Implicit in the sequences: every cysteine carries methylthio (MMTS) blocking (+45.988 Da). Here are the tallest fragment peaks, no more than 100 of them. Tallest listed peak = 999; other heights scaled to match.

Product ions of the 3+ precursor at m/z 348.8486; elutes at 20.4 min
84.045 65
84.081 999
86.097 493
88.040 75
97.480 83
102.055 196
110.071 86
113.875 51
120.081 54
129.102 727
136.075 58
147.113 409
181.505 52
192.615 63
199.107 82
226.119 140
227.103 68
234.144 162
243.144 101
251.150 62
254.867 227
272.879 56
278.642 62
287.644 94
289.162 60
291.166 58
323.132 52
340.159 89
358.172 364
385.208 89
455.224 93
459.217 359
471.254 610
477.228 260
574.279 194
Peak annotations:
- immonium K-NH3, 84.081
- y1-H2O, 129.102
- b4, 471.254
- immonium L/I, 86.097
- y1, 147.113
- b3, 358.172
- y5-H2O, 459.217
- y5, 477.228
- immonium E, 102.055
- y6, 574.279
- y2, 234.144
- b2-NH3, 226.119
- b2, 243.144
- y6 2+, 287.644
- b3-H2O, 340.159
- internal PE-CO, 199.107
- immonium D, 88.040
- internal PE, 227.103
- immonium E-H2O, 84.045
- y6-H2O 2+, 278.642
- y3, 291.166
Hits:
1. NKDIPEGGSK: 99%
Mods: none | Precursor mass error: -0.7 ppm | Bonds covered: 7 of 9 | Measured neutral mass: 1043.524 Da | Order not fixed by the main ion series: N1-K2, E6-G7

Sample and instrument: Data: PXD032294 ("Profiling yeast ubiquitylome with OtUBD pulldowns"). Origin (species): Saccharomyces cerevisiae. The sample: material: whole cell lysate, affinity pulldown eluate; medium: YPD; time: mid-exponential phase. Protease: trypsin. Instrument = Q Exactive.